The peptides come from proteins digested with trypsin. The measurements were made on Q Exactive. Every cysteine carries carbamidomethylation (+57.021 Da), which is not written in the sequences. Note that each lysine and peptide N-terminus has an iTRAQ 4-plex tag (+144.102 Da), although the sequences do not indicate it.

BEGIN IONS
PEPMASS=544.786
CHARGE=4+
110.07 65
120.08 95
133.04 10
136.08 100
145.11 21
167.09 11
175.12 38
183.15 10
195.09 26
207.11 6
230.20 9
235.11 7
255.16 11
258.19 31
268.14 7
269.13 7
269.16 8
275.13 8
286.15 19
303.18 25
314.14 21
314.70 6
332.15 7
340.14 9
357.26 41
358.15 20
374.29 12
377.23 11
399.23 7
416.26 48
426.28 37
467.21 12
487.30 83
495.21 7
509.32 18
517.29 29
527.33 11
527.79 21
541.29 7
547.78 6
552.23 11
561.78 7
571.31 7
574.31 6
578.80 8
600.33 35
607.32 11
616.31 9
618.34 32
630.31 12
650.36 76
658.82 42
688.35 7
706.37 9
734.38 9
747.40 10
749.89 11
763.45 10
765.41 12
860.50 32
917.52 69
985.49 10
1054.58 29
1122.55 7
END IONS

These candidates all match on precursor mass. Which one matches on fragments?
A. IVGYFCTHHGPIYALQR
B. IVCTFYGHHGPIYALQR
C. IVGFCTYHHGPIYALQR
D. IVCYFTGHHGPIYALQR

B. Totals of matched b and y ions: 17 for A, 21 for B, 17 for C and 18 for D.

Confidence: 0.99
Annotation: 175.12 = y1; 303.18 = y2; 416.26 = y3; 487.30 = y4; 650.36 = y5; 763.45 = y6; 860.50 = y7; 917.52 = y8; 1054.58 = y9; 527.79 = y9++; 706.37 = y12++; 258.19 = b1; 357.26 = b2; 517.29 = b3; 618.34 = b4; 765.41 = b5; 985.49 = b7; 1122.55 = b8; 561.78 = b8++; 630.31 = b9++; 658.82 = b10++; 286.15 = y2-NH3; 399.23 = y3-NH3; 600.33 = b4-H2O; 747.40 = b5-H2O; 230.20 = a1; 167.09 = internal GH-CO; 195.09 = internal GH; 207.11 = internal YA-CO; 235.11 = internal YA; 275.13 = internal HH; 332.15 = internal GHH; 358.15 = internal YGH; 495.21 = internal YGHH; 110.07 = imm(H); 120.08 = imm(F); 133.04 = imm(C(cam)); 136.08 = imm(Y); 145.11 = tag ion